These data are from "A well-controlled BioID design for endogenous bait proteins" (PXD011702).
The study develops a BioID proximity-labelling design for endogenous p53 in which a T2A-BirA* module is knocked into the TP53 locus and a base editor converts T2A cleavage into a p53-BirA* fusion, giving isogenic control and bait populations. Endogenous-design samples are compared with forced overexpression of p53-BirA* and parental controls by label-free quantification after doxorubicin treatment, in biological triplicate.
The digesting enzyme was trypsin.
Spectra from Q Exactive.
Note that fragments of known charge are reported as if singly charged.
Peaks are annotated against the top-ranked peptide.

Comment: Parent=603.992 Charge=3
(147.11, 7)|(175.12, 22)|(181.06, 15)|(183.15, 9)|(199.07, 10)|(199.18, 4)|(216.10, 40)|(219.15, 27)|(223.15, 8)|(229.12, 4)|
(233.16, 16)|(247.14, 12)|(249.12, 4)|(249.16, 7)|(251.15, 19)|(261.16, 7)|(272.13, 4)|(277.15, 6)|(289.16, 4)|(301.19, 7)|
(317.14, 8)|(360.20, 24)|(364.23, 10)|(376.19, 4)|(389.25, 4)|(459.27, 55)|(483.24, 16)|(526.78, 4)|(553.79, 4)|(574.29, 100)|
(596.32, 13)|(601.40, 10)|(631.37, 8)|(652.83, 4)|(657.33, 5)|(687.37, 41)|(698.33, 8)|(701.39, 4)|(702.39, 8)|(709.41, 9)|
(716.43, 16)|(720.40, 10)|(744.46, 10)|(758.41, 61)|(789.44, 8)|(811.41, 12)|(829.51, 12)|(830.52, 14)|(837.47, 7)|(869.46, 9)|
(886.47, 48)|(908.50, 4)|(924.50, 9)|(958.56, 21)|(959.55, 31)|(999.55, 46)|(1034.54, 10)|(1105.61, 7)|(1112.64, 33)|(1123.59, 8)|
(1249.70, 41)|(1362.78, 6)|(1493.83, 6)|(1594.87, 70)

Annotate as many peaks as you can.
175.12 is y1 | 289.16 is y2 | 360.20 is y3 | 459.27 is y4 | 574.29 is y5 | 687.37 is y6 | 758.41 is y7 | 886.47 is y8 | 999.55 is y9 | 1112.64 is y10 | 1249.70 is y11 | 1362.78 is y12 | 1493.83 is y13 | 1594.87 is y14 | 216.10 is b2 | 317.14 is b3 | 698.33 is b6 | 811.41 is b7 | 924.50 is b8 | 526.78 is b9^2+ | 1123.59 is b10 | 272.13 is y2-NH3 | 199.07 is b2-NH3 | 1034.54 is b9-H2O | 223.15 is int(IH-CO) | 229.12 is int(LD) | 251.15 is int(IH) | 364.23 is int(IHL) | 483.24 is int(TMIH)

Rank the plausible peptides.
  SQTMIHLLQALDVANR (confidence 99%)